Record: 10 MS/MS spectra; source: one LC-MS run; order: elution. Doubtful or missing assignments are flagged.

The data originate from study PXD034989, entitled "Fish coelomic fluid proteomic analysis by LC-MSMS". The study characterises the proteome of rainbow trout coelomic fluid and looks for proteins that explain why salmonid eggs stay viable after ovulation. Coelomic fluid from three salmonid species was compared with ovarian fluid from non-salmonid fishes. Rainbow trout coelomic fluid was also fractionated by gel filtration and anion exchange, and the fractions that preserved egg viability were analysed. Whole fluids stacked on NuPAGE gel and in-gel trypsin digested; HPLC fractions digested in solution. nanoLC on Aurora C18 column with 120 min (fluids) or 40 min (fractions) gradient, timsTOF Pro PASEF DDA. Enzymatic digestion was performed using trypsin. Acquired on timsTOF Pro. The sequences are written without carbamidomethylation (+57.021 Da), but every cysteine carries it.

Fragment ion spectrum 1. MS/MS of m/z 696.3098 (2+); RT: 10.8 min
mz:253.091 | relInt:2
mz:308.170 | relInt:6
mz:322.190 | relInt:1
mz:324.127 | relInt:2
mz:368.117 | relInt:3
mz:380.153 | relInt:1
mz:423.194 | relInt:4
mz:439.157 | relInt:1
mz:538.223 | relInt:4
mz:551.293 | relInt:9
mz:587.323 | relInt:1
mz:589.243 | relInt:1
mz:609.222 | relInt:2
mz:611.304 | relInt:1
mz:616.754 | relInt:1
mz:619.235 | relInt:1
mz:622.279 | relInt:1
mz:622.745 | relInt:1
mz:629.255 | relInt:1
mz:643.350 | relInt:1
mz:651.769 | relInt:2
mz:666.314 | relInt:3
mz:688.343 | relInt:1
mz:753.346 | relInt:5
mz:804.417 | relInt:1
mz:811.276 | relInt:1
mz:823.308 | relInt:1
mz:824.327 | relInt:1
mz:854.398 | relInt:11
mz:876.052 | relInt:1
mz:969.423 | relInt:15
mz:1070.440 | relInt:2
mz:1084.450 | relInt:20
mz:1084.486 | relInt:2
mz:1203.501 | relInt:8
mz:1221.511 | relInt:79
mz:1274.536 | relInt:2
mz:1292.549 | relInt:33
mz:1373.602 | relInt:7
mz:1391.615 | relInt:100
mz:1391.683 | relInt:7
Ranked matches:
1. VAHDDTSDSAAFR - 99%
Chemical formula: C57H86N18O23
Bond coverage: 9 of 12
Peak labels: 253.091 int(HD) | 308.170 b3 | 322.190 y2 | 324.127 int(AHD) | 368.117 int(HDD) | 423.194 b4 | 439.157 int(AHDD) | 538.223 b5 | 551.293 y5 | 666.314 y6 | 753.346 y7 | 823.308 b8-H2O | 854.398 y8 | 969.423 y9 | 1070.440 b11 | 1084.450 y10 | 1203.501 y11-H2O | 1221.511 y11 | 1274.536 y12-H2O | 1292.549 y12 | 1391.615 prec

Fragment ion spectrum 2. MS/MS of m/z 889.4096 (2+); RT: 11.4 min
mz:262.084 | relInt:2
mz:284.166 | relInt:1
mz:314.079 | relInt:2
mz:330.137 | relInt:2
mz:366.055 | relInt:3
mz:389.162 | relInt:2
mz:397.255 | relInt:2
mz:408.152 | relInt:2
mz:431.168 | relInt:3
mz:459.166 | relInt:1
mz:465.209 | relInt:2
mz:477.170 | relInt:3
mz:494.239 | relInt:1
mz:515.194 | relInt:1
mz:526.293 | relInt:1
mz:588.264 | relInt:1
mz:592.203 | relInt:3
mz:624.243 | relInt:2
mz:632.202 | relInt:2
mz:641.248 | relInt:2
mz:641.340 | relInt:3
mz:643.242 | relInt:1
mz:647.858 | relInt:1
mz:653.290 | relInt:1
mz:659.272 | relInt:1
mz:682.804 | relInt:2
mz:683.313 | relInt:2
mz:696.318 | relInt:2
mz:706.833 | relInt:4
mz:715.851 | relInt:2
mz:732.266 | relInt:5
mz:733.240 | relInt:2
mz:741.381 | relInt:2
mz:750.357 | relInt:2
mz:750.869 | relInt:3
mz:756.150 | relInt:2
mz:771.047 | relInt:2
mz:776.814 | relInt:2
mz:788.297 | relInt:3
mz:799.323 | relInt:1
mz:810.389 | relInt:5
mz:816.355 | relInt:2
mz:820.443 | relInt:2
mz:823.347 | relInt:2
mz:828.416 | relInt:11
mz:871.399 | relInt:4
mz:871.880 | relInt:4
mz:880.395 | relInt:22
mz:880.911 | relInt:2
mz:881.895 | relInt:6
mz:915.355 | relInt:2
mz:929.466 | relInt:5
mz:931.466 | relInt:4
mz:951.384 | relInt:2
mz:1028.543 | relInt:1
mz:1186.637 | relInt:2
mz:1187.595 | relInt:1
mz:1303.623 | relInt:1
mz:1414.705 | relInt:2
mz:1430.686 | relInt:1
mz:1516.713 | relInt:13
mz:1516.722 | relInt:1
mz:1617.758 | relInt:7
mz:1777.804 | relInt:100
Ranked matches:
1. CTSQDGTVTSTNEIHK - 99%
Chemical formula: C70H116N22O30S
Bond coverage: 11 of 15
Peak labels: 262.084 b2 | 397.255 y3 | 459.166 b4-H2O | 477.170 b4 | 526.293 y4 | 592.203 b5 | 632.202 b6-NH3 | 706.833 y13-NH3++ | 732.266 b7-H2O | 733.240 b7-NH3 | 741.381 y6 | 750.357 y14-NH3++ | 816.355 b15++ | 828.416 y7 | 880.395 prec-H2O++ | 929.466 y8 | 1028.543 y9 | 1516.722 y14 | 1617.758 y15 | 1777.804 prec

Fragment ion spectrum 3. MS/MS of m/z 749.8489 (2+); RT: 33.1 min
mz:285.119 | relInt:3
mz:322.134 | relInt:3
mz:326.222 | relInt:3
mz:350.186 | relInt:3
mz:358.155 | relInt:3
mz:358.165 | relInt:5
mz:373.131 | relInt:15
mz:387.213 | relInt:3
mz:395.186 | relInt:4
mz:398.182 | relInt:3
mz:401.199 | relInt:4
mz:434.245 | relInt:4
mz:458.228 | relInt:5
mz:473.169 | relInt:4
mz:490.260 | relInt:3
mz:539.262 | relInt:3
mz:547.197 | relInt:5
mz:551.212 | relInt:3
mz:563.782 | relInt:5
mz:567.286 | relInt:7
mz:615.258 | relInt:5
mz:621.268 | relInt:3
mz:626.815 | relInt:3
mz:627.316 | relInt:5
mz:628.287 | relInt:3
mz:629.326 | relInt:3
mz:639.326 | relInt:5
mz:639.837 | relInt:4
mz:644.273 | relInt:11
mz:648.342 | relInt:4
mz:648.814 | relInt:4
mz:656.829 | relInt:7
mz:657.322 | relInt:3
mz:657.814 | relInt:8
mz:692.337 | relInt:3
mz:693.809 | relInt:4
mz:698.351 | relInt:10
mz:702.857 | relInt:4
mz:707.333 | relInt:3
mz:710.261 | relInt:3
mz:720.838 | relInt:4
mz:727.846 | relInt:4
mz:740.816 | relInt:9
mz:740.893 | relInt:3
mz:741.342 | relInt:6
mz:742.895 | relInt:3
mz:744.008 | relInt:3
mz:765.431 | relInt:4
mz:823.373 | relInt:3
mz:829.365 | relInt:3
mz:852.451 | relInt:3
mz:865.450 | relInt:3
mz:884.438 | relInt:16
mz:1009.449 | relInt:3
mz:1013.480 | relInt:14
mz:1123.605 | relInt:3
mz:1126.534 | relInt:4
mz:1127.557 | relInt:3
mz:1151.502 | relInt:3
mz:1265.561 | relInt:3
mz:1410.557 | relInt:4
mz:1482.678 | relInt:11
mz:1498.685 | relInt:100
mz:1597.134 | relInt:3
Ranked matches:
1. DAADIEWAHAANSK - 99%
Chemical formula: C64H95N19O23
Bond coverage: 10 of 13
Peak labels: 373.131 b4 | 490.260 y5 | 563.782 y10++ | 615.258 b6 | 627.316 y6 | 656.829 y12++ | 692.337 y13++ | 698.351 y7 | 741.342 prec-NH3++ | 884.438 y8 | 1009.449 b9 | 1013.480 y9 | 1151.502 b11 | 1265.561 b12 | 1498.685 prec

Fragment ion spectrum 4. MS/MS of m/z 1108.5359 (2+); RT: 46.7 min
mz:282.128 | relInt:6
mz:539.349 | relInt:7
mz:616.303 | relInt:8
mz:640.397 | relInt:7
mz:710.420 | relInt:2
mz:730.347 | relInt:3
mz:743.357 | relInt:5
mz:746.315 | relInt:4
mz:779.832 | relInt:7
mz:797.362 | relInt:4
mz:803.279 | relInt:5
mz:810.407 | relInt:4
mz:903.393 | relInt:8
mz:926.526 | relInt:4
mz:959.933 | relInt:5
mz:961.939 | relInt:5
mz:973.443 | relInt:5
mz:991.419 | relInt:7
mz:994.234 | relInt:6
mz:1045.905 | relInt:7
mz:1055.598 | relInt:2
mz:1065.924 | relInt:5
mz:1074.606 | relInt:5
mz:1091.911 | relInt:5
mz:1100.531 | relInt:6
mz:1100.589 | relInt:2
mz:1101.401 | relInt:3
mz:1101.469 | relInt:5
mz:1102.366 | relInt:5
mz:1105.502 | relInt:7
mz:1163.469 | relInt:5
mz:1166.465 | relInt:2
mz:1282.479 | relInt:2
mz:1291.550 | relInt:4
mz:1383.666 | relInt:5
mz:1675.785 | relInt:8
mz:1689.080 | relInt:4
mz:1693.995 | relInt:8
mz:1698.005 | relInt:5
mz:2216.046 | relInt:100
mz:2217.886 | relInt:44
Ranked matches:
1. ALILQTSPTQGDTCNGPATDR - 90%
Chemical formula: C90H150N28O35S
Bond coverage: 9 of 20
Peak labels: 539.349 b5 | 616.303 y6 | 640.397 b6 | 710.420 b7-NH3 | 730.347 y7 | 779.832 y15-H2O++ | 903.393 y17++ | 959.933 y18++ | 991.419 y9 | 1163.469 y11 | 1291.550 y12 | 2216.046 prec

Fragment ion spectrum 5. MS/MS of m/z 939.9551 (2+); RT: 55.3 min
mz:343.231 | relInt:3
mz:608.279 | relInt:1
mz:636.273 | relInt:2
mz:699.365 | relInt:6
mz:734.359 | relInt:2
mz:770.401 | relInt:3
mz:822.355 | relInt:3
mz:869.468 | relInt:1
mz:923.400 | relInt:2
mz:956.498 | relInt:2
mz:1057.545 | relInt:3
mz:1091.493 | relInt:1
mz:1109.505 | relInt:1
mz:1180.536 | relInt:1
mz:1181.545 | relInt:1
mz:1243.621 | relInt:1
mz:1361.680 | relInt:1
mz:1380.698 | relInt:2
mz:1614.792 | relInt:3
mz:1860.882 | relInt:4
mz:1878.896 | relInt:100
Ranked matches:
1. TYFSHWTSVAPGSDPVK - 99%
Chemical formula: C87H123N21O26
Bond coverage: 10 of 16
Source protein: Hemoglobin subunit alpha-4 (HBA4, C0H789)
Peak labels: 343.231 y3 | 608.279 a5 | 636.273 b5 | 699.365 y7 | 734.359 y14++ | 770.401 y8 | 822.355 b6 | 869.468 y9 | 923.400 b7 | 956.498 y10 | 1057.545 y11 | 1091.493 b9-H2O | 1109.505 b9 | 1180.536 b10 | 1181.545 b10 isotope | 1243.621 y12 | 1380.698 y13 | 1614.792 y15 | 1878.896 prec

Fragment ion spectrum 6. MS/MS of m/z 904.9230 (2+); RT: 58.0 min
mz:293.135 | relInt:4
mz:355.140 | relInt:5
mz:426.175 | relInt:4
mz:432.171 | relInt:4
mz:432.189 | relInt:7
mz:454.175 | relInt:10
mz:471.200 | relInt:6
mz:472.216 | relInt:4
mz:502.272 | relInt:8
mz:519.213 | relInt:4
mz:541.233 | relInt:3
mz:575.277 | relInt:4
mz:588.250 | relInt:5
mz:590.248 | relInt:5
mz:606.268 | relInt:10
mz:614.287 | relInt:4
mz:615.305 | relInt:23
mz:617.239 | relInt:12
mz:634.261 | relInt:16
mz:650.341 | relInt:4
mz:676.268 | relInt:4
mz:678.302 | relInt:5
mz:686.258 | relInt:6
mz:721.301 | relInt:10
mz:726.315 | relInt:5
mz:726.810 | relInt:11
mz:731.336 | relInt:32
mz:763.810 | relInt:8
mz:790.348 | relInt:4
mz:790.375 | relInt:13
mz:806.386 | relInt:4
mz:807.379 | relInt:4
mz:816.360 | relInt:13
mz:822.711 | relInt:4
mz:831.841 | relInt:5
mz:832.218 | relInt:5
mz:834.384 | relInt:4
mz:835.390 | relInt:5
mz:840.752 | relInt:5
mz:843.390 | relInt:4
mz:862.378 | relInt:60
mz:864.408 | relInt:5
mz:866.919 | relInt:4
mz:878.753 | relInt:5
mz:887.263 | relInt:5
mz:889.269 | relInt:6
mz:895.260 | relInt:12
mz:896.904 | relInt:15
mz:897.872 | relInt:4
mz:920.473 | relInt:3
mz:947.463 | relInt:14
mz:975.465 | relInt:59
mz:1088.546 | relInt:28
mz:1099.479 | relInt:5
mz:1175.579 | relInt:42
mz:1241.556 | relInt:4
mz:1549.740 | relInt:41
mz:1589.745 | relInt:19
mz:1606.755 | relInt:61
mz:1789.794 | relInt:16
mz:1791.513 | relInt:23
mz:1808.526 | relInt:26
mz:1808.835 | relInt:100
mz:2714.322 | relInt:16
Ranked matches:
1. AMGPNYSIIMDNGAAQR - 99%
Chemical formula: C75H121N23O25S2
Bond coverage: 9 of 16
Peak labels: 432.189 int(GPNY) | 454.175 b5-NH3 | 471.200 b5 | 502.272 y5 | 575.277 int(PNYSI) | 606.268 a6 | 617.239 b6-NH3 | 634.261 b6 | 721.301 b7 | 731.336 y7 | 806.386 a8 | 816.360 b8-H2O | 834.384 b8 | 835.390 b8 isotope | 862.378 y8 | 947.463 b9 | 975.465 y9 | 1088.546 y10 | 1175.579 y11 | 1549.740 y14 | 1589.745 y15-NH3 | 1606.755 y15 | 1808.835 prec

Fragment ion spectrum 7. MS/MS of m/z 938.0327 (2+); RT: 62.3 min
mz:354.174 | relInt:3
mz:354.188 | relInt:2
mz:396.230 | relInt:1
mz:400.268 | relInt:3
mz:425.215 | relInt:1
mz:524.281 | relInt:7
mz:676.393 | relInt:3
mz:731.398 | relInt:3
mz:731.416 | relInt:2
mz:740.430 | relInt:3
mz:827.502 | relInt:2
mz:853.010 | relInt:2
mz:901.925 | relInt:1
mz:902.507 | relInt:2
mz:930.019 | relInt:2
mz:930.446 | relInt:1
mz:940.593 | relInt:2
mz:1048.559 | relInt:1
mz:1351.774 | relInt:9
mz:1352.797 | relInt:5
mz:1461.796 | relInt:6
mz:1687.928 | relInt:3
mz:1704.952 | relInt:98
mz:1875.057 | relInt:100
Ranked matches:
1. AVPGAQPWQLSLQVRPK - 90%
Chemical formula: C86H139N25O22
Bond coverage: 7 of 16
Peak labels: 354.174 int(PGAQ) | 396.230 b5 | 400.268 y3 | 524.281 b6 | 676.393 y11++ | 731.416 y12-H2O++ | 740.430 y12++ | 827.502 y7 | 902.507 y16++ | 940.593 y8 | 1048.559 b10 | 1351.774 y11 | 1687.928 y15-NH3 | 1704.952 y15 | 1875.057 prec

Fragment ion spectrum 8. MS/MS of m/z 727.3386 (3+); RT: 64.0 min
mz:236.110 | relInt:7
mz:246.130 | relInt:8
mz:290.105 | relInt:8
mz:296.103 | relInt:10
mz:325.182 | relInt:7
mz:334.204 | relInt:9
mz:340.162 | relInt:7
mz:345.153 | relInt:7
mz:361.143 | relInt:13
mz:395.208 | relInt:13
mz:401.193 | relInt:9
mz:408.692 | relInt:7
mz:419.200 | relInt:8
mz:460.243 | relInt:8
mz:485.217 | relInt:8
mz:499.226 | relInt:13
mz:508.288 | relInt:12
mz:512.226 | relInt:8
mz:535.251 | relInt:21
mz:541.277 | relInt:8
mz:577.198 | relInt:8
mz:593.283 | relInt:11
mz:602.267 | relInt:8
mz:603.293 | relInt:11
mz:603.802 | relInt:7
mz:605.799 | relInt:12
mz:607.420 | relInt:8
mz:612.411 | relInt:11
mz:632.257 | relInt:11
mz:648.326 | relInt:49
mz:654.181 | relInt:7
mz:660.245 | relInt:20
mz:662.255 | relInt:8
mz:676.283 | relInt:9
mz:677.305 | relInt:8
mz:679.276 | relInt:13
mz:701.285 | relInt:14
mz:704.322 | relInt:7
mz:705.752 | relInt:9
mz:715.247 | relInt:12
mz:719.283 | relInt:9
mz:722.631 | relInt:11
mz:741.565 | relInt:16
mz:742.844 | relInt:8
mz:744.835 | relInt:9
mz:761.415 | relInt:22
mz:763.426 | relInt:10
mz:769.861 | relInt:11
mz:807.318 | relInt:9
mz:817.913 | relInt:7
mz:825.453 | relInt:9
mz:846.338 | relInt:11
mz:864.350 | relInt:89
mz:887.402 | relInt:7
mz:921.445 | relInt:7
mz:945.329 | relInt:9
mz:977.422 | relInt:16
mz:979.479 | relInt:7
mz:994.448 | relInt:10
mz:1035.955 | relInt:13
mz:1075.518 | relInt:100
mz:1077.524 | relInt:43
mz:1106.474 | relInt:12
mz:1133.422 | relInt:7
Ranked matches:
1. YGHAACFGLQPGCLLSDGTR - 90%
Chemical formula: C93H142N28O29S2
Bond coverage: 9 of 19
Peak labels: 535.251 y5 | 541.277 int(PGCLL) | 593.283 y11-H2O++ | 632.257 a6 | 648.326 y6 | 660.245 b6 | 701.285 b13-H2O++ | 761.415 y7 | 807.318 b7 | 846.338 b8-H2O | 864.350 b8 | 921.445 y8 | 977.422 b9 | 994.448 b19-H2O++ | 1075.518 y10

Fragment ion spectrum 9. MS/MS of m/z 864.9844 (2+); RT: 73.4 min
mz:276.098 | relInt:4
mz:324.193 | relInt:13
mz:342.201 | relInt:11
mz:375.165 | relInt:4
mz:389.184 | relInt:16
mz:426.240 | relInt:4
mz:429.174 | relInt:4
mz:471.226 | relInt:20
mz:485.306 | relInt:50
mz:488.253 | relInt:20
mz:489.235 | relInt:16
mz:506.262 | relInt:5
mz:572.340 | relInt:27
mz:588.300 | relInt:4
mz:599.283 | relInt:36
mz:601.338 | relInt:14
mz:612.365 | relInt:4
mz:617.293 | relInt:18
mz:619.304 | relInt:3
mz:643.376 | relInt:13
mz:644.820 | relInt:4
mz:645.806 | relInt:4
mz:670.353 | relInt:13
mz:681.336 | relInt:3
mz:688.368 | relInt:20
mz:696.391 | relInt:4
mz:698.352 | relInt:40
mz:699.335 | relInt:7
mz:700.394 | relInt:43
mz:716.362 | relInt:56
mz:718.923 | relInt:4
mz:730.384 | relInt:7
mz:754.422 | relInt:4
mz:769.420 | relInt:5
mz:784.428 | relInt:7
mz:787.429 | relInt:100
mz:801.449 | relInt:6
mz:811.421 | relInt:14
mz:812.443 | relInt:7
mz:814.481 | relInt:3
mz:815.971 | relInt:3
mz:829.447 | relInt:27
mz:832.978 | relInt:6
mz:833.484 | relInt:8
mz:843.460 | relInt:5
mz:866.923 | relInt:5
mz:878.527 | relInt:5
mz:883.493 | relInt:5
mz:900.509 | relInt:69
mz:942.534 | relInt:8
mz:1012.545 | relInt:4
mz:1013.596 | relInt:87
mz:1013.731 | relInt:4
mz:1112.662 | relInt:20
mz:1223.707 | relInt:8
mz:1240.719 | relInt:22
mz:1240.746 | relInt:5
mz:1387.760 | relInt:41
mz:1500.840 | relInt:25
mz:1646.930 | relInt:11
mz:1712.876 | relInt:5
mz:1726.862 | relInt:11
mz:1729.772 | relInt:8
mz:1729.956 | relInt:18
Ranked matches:
1. EVLM(ox)QVILSGASPLQK - 50%
2. EVLM(ox)QVLLSGASPLQK - 50%
These differ only by I and L, which have the same mass.
Peak labels (top candidate): 276.098 int(M(ox)Q) | 324.193 b3-H2O | 342.201 b3 | 375.165 int(M(ox)QV) | 389.184 int(LM(ox)Q) | 471.226 b4-H2O | 485.306 y4 | 488.253 int(VLM(ox)Q) | 489.235 b4 | 572.340 y5 | 599.283 b5-H2O | 617.293 b5 | 643.376 y6 | 688.368 a6 | 698.352 b6-H2O | 699.335 b6-NH3 | 700.394 y7 | 716.362 b6 | 769.420 y8-H2O | 787.429 y8 | 801.449 a7 | 829.447 b7 | 832.978 prec-CH4SO++ | 833.484 prec-CH4SO++ isotope | 878.527 b8-CH4SO | 883.493 y9-NH3 | 900.509 y9 | 942.534 b8 | 1012.545 b9-NH3 | 1013.596 y10 | 1112.662 y11 | 1223.707 y12-NH3 | 1240.719 y12 | 1387.760 y13 | 1500.840 y14

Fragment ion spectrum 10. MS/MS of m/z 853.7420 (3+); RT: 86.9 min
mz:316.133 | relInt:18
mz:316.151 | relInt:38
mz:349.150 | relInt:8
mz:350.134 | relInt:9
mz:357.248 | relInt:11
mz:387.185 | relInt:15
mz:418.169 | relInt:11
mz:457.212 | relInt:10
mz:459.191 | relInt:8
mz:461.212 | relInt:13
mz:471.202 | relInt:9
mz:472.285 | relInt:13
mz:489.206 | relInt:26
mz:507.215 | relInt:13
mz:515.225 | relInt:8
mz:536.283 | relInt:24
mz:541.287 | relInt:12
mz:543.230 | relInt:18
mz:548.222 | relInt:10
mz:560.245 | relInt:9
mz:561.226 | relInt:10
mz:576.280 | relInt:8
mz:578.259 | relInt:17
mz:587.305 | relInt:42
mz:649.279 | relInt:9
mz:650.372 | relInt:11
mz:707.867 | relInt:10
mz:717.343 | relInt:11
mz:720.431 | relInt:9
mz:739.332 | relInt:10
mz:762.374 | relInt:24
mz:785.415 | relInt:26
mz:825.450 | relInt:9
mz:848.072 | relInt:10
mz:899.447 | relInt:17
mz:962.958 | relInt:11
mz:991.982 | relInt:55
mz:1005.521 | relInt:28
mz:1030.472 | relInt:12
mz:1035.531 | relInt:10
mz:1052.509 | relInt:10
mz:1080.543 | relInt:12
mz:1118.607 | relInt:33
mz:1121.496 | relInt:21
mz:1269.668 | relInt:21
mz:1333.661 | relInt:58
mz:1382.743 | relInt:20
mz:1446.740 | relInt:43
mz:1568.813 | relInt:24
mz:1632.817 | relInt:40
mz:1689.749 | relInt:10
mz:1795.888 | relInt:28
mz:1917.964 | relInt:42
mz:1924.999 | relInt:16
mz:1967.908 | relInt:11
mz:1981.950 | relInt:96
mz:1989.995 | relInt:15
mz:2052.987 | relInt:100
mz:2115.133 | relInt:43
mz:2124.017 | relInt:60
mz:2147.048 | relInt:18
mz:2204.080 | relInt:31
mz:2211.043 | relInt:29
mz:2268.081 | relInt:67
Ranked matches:
1. SGFGSAAGEYWLGLETM(ox)HLLTM(ox)R - 99%
Chemical formula: C113H171N29O35S2
Bond coverage: 11 of 22
Peak labels: 349.150 b4 | 350.134 int(GEY) | 418.169 b5-H2O | 472.285 y4-CH4SO | 489.206 b6-H2O | 507.215 b6 | 536.283 y4 | 560.245 b7-H2O | 578.259 b7 | 848.072 prec-NH3+++ | 962.958 y15++ | 1333.661 y11 | 1382.743 y12-CH4SO | 1446.740 y12 | 1568.813 y13-CH4SO | 1632.817 y13 | 1795.888 y14 | 1981.950 y16 | 2052.987 y17 | 2124.017 y18 | 2147.048 y19-CH4SO | 2204.080 y20-CH4SO | 2211.043 y19 | 2268.081 y20